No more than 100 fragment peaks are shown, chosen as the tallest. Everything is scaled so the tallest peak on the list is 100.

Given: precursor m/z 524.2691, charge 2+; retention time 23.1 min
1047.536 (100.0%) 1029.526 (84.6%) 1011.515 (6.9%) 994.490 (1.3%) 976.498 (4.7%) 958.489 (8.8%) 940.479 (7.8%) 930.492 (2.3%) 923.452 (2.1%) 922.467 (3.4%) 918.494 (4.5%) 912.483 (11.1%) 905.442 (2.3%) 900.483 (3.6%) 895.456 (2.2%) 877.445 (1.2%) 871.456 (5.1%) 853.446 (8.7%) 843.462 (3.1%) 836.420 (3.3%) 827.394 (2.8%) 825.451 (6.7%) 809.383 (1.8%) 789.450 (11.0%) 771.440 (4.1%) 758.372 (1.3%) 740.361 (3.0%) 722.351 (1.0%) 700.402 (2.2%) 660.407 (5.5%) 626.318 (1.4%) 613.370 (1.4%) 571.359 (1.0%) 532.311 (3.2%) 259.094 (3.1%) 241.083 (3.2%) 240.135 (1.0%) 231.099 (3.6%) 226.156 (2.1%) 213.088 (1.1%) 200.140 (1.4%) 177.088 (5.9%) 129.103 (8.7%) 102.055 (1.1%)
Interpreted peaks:
177.088 → y2 +SA
532.311 → y5 +KNL
660.407 → y6 +K
789.450 → y7 +E
918.494 → y8 +E
259.094 → b2 +EE
758.372 → b6
871.456 → b7 +L
958.489 → b8 +S
771.440 → y7-H2O
900.483 → y8-H2O
241.083 → b2-H2O
626.318 → b5-H2O
740.361 → b6-H2O
853.446 → b7-H2O
940.479 → b8-H2O
102.055 → a1
231.099 → a2
843.462 → a7
930.492 → a8
1047.536 → p
Sequence: EEEKKNLSA (0.99)
Modified residues: none | Formula: C43H74N12O18 | Calculated mass: 1046.5244 Da | Error: -0.7 ppm | Explained intensity: 55% | Bonds covered: 7 of 8 | Protein match: Dual specificity protein kinase TTK (TTK, P33981) | Residues: 197-205 | Observed mass: 1046.524 Da

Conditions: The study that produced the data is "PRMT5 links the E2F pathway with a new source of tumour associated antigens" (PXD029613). The sample originates from Homo sapiens. Peptides analyzed as is, no protease digest. Acquisition instrument: Orbitrap Fusion Lumos.